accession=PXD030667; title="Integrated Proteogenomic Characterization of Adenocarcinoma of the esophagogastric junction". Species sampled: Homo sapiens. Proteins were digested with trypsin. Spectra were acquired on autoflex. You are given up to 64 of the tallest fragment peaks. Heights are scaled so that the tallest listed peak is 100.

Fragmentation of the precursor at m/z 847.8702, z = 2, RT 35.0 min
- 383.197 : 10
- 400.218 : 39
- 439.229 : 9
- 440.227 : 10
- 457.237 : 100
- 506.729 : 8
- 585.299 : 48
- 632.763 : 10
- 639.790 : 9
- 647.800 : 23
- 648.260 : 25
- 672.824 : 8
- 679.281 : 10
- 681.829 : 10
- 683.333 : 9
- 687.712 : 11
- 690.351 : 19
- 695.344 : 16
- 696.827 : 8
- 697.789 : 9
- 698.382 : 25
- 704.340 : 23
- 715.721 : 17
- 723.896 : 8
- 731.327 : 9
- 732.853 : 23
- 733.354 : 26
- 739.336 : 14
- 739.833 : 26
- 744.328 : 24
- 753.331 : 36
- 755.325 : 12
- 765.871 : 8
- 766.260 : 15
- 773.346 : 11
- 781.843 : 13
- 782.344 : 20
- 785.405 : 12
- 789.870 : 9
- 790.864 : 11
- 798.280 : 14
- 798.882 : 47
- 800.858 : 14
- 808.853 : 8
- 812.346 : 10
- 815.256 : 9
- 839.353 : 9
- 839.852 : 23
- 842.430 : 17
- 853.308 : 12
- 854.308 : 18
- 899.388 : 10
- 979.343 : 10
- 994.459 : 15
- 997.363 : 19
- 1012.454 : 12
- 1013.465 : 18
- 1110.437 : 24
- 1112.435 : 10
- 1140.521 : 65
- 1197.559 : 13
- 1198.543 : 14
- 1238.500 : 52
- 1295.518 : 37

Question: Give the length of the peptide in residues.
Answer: Residue count: 16.

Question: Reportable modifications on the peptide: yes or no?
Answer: Yes. Modification list: phosphorylation on S2.

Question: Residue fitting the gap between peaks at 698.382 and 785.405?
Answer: Here the gap is 87.023, a match for serine (S) with its residue mass of 87.032.

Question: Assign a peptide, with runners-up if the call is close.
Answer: GS(ph)IDREDGSLQGPIGN [confident]

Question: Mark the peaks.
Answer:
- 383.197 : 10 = y4-NH3
- 400.218 : 39 = y4
- 439.229 : 9 = n/a
- 440.227 : 10 = n/a
- 457.237 : 100 = y5
- 506.729 : 8 = b10-H3PO4++
- 585.299 : 48 = y6
- 632.763 : 10 = n/a
- 639.790 : 9 = n/a
- 647.800 : 23 = b13-H3PO4++
- 648.260 : 25 = b12++
- 672.824 : 8 = n/a
- 679.281 : 10 = n/a
- 681.829 : 10 = n/a
- 683.333 : 9 = n/a
- 687.712 : 11 = n/a
- 690.351 : 19 = n/a
- 695.344 : 16 = n/a
- 696.827 : 8 = n/a
- 697.789 : 9 = n/a
- 698.382 : 25 = y7
- 704.340 : 23 = b14-H3PO4++
- 715.721 : 17 = n/a
- 723.896 : 8 = n/a
- 731.327 : 9 = n/a
- 732.853 : 23 = b15-H3PO4++
- 733.354 : 26 = b15-H3PO4++ 13C
- 739.336 : 14 = n/a
- 739.833 : 26 = n/a
- 744.328 : 24 = b14-H2O++
- 753.331 : 36 = b14++
- 755.325 : 12 = b7-H3PO4
- 765.871 : 8 = n/a
- 766.260 : 15 = n/a
- 773.346 : 11 = n/a
- 781.843 : 13 = b15++
- 782.344 : 20 = b15++ 13C
- 785.405 : 12 = y8
- 789.870 : 9 = n/a
- 790.864 : 11 = n/a
- 798.280 : 14 = n/a
- 798.882 : 47 = precursor-H3PO4++
- 800.858 : 14 = n/a
- 808.853 : 8 = n/a
- 812.346 : 10 = b8-H3PO4
- 815.256 : 9 = n/a
- 839.353 : 9 = precursor-NH3++
- 839.852 : 23 = n/a
- 842.430 : 17 = y9
- 853.308 : 12 = b7
- 854.308 : 18 = n/a
- 899.388 : 10 = b9-H3PO4
- 979.343 : 10 = b9-H2O
- 994.459 : 15 = n/a
- 997.363 : 19 = b9
- 1012.454 : 12 = b10-H3PO4
- 1013.465 : 18 = n/a
- 1110.437 : 24 = b10
- 1112.435 : 10 = n/a
- 1140.521 : 65 = b11-H3PO4
- 1197.559 : 13 = b12-H3PO4
- 1198.543 : 14 = n/a
- 1238.500 : 52 = b11
- 1295.518 : 37 = b12

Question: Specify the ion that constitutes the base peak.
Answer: At m/z 457.237 the ion is y5, which denotes the last 5 residues (GPIGN), charge 1+.